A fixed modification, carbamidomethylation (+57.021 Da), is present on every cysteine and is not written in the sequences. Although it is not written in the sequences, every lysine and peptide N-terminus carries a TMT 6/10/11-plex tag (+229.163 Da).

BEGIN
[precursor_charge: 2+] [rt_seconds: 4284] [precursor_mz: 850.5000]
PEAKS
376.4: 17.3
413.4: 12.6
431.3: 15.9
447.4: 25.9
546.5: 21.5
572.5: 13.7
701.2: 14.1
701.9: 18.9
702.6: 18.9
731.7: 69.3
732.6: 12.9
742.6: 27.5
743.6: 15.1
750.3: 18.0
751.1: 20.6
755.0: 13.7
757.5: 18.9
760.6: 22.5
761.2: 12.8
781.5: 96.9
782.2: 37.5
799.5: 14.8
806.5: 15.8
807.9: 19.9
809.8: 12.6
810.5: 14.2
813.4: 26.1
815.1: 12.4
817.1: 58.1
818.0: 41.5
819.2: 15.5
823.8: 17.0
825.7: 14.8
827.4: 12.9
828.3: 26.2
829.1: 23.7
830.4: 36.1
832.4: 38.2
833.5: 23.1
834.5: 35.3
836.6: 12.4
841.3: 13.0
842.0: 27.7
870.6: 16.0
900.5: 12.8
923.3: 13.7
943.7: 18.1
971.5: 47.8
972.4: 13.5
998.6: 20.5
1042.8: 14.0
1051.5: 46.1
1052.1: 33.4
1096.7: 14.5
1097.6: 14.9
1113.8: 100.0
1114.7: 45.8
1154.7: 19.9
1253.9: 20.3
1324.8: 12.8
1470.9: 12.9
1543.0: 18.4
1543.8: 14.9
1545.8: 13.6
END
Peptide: GPNCVIQGVVAK
Match probability: 0.99
Could also be: none close
Error: -0.1 ppm; Explained intensity: 15%; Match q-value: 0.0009; Precursor neutral mass: 1698.985 Da
Identified fragments: 376.4: y1+, 447.4: y2+, 546.5: y3+, 830.4: y6+, 943.7: y7+, 1042.8: y8+, 757.5: b5+, 870.6: b6+, 998.6: b7+, 1154.7: b9+, 1253.9: b10+, 1324.8: b11+

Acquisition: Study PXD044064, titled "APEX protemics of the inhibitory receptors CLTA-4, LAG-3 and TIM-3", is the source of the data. Sampled organism(s): Mus musculus. Sample conditions: strain: CL4 TCR transgenic BALB/c; material: CD8+ cytotoxic T cells; medium: IL-2 medium; extract: streptavidin pull-down of APEX2 biotinylated proteins. Cleaved with trypsin. Spectra were recorded on Orbitrap Fusion using CID fragmentation. MS2 resolution: low (0.5 m/z tolerance).